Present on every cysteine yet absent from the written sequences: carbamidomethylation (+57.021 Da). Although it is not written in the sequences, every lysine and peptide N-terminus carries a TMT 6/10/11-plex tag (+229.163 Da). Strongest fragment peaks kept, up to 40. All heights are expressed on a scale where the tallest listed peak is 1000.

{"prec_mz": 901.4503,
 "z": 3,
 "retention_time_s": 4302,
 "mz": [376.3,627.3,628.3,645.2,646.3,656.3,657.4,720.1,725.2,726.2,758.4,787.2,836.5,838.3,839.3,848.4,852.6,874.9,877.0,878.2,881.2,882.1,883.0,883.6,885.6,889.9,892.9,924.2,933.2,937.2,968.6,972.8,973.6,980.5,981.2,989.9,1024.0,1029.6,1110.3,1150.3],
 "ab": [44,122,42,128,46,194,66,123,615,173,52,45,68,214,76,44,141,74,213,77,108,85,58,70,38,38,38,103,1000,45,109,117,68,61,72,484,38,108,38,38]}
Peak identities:
mz,ion
725.2,y6
838.3,y7 +I
937.2,y8 +V
1024.0,y18++
656.3,b4
881.2,b6 +PQ
968.6,b7 +S
883.6,b14++
933.2,b15++ +V
989.9,b16++ +I
627.3,y6-H3PO4
924.2,b15-H2O++
980.5,b16-H2O++
657.4,b4 isotope
726.2,y6 isotope
Top candidate: AQNLPQSPENTDLQVIPGS[Phospho]QTR (low, 55%); alternatively AQNLPQSPENTDLQVIPGSQT[Phospho]R (very low, 30%)
These differ only in where the modification sits.
From protein: Metal transporter CNNM3 (CNNM3, Q8NE01)
Protein positions: 655-676
Neutral mass: 2701.329 Da

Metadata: The sample material stems from Homo sapiens. Conditions of this sample: strain: HEK293T; material: cells; extract: phosphopeptide enrichment (Fe-NTA); fraction: 5. The digest was prepared with trypsin. Fragmentation by CID; spectra measured on Orbitrap Fusion Lumos. Fragment m/z values are accurate only to about 0.5.